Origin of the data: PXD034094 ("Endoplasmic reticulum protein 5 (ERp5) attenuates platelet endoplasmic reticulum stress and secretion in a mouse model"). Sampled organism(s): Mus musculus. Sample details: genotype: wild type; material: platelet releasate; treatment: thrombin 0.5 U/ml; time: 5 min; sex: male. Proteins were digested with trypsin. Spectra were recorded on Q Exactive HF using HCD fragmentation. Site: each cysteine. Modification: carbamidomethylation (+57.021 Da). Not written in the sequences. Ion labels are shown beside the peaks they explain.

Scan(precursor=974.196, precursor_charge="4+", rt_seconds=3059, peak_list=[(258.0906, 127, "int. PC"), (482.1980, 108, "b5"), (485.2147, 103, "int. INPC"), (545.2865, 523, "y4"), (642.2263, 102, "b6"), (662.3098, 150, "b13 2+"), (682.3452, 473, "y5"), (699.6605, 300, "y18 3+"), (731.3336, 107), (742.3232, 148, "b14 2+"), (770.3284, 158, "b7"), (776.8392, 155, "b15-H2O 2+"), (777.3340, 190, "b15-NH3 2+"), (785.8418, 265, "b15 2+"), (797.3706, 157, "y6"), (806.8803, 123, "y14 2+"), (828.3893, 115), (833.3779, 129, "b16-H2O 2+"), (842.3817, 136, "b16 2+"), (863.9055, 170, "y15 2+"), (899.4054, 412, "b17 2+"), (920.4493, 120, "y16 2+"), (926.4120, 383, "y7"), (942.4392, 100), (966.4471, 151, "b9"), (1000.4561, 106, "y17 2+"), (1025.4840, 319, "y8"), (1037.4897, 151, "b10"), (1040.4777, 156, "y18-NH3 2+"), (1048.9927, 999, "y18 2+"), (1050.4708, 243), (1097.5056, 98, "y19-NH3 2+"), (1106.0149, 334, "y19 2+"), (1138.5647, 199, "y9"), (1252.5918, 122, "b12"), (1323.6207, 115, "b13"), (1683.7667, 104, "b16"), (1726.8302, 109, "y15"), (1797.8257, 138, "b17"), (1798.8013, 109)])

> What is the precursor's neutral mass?
Subtract 1.00728 from the m/z and multiply the result by 4: 3892.755 Da.

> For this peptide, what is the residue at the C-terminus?
R, arginine.

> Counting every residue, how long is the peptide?
35 residues.

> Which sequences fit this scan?
#1 GSEAHCKPVASQACSINPCLNGGSCLLVEDHPLCR, confident, 99%

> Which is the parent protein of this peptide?
Coagulation factor XII (F12, Q80YC5), residues 165 to 199.

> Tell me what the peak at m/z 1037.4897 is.
Ion b10 is the peak at m/z 1037.4897: the first 10 residues (GSEAHCKPVA), charge 1+.